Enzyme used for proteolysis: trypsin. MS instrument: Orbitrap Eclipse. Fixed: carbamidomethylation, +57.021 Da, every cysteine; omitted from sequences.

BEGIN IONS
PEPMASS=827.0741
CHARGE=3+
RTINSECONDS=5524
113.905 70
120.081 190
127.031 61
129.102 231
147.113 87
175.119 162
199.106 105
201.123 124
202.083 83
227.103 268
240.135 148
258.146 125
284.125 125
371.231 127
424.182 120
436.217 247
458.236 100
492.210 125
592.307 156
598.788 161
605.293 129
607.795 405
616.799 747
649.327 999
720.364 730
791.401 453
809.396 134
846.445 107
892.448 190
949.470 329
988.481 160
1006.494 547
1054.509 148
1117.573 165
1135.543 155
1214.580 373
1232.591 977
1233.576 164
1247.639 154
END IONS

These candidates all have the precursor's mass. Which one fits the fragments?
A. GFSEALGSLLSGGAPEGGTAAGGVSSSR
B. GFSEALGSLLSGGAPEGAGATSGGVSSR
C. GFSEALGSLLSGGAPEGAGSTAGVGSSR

A.

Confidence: 99%
Fragment assignments: y(1) at 175.119 | y(4) at 436.217 | y(6) at 592.307 | y(7) at 649.327 | y(8) at 720.364 | y(9) at 791.401 | y(10) at 892.448 | y(11) at 949.470 | y(12) at 1006.494 | y(13) at 1135.543 | y(14) at 1232.591 | y(14) 2+ at 616.799 | y(19) 2+ at 809.396 | b(5) at 492.210 | b(6) at 605.293 | b(14) at 1247.639 | y(12)-H2O at 988.481 | y(14)-H2O at 1214.580 | y(14)-H2O 2+ at 607.795 | int(PE-CO) at 199.106 | int(SL) at 201.123 | int(SGG) at 202.083 | int(PE) at 227.103 | int(LGS-H2O) at 240.135 | int(LGS) at 258.146 | int(PEG) at 284.125 | int(LGSL) at 371.231 | F immonium at 120.081